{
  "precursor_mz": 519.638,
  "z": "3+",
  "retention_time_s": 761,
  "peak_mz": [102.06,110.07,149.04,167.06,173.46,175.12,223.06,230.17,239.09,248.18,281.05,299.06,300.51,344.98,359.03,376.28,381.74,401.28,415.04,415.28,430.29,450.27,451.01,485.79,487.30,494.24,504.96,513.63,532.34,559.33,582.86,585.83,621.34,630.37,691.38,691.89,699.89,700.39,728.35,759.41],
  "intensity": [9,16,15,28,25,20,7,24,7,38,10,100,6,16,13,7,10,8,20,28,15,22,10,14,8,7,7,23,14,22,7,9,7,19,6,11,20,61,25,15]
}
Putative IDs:
1. (tmt)-LK(tmt)EPHTMSR: very high, 99%
Intensity explained: 24% | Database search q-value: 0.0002 | Protein match: Lysophospholipase D GDPD1 (GDPD1, Q8N9F7) | Organism: Homo sapiens
Matched peaks:
415.28  b3 2+
728.35  y6
230.17  whole tag
513.63  parent-H2O 3+
175.12  y1
110.07  immonium H
532.34  b5 2+
102.06  immonium E
582.86  b6 2+
494.24  y4

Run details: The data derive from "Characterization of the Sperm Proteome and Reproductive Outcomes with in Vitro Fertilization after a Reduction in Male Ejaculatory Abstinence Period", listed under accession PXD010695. Organism: Homo sapiens. Experimental condition: material: sperm from semen; clinical group: normal. The proteins had been digested by trypsin. Peptides were fragmented with HCD and the spectra were recorded on Orbitrap Fusion.